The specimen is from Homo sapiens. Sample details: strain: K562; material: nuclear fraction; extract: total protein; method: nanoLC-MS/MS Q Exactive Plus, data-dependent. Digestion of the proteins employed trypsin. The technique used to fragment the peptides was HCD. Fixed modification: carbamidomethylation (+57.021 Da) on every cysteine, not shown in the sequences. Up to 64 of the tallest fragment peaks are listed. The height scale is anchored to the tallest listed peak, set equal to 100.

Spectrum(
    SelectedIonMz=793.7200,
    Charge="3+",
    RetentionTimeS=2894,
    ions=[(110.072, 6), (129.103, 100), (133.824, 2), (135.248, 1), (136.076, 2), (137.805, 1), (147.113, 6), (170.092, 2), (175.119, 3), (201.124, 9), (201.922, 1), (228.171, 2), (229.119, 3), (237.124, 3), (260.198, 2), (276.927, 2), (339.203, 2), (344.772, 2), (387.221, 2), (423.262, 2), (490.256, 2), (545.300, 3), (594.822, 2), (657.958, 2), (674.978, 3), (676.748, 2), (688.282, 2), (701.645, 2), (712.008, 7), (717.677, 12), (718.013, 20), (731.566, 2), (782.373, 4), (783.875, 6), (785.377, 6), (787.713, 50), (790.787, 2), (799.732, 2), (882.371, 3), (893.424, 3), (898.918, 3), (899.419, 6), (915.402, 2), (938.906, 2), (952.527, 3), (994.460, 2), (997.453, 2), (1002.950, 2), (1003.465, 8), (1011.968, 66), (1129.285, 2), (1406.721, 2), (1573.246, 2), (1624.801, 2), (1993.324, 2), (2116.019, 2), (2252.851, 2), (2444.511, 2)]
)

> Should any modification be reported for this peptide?
No, none.

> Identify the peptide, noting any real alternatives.
EVKPEETTCSEHCLQKYLK [confident, 99%]

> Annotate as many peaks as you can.
147.113 = y1 +K, 260.198 = y2 +L, 423.262 = y3 +Y, 952.527 = y7, 545.300 = y8++ +H, 783.875 = y12++, 898.918 = y14++ +ET, 1011.968 = y16++ +PE, 674.978 = y16+++, 717.677 = y17+++ +K, 229.119 = b2 +EV, 129.103 = y1-H2O, 339.203 = b3-H2O, 201.124 = a2, 787.713 = precursor-H2O+++, 228.171 = internal-VK, 110.072 = H immonium, 136.076 = Y immonium, 718.013 = y17+++ isotope, 899.419 = y14++ isotope